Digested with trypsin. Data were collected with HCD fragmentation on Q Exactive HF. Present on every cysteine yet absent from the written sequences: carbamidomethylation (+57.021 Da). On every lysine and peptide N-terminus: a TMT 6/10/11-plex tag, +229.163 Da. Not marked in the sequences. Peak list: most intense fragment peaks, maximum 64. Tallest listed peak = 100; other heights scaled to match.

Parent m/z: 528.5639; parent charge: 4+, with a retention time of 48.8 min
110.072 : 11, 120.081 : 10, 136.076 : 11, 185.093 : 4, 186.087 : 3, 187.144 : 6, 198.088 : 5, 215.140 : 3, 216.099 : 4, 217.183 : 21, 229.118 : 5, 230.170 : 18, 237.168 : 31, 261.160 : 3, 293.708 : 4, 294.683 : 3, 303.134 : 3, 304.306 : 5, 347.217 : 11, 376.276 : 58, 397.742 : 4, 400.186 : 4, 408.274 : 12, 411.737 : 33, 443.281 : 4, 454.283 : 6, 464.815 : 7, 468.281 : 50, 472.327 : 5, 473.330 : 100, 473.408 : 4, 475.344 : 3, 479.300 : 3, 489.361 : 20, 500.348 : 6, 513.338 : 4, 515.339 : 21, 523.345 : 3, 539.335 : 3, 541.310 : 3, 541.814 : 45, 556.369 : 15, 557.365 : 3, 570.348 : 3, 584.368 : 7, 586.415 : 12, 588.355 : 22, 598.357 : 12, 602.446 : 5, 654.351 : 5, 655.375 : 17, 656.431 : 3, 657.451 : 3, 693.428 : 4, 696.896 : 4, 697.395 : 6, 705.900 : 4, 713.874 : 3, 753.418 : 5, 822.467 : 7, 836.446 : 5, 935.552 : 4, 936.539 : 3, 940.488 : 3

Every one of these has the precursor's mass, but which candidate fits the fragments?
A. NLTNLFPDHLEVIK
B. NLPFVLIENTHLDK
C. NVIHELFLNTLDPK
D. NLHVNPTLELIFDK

C, i.e. NVIHELFLNTLDPK.

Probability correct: 0.99
Peaks accounted for: 110.072 is imm H; 120.081 is imm F; 187.144 is int(TL-CO); 198.088 is int(NT-H2O); 215.140 is int(TL); 216.099 is int(NT); 229.118 is int(LD); 230.170 is whole tag; 237.168 is y(2)²⁺; 261.160 is int(LF); 294.683 is y(3)²⁺; 347.217 is b(4)²⁺; 376.276 is y(1); 411.737 is b(5)²⁺; 443.281 is b(2); 468.281 is b(6)²⁺; 473.330 is y(2); 539.335 is b(3)-NH3; 541.814 is b(7)²⁺; 556.369 is b(3); 570.348 is y(3)-H2O; 588.355 is y(3); 598.357 is b(8)²⁺; 655.375 is b(9)²⁺; 693.428 is b(4); 696.896 is b(10)-H2O²⁺; 697.395 is b(10)-NH3²⁺; 705.900 is b(10)²⁺; 822.467 is b(5); 935.552 is b(6)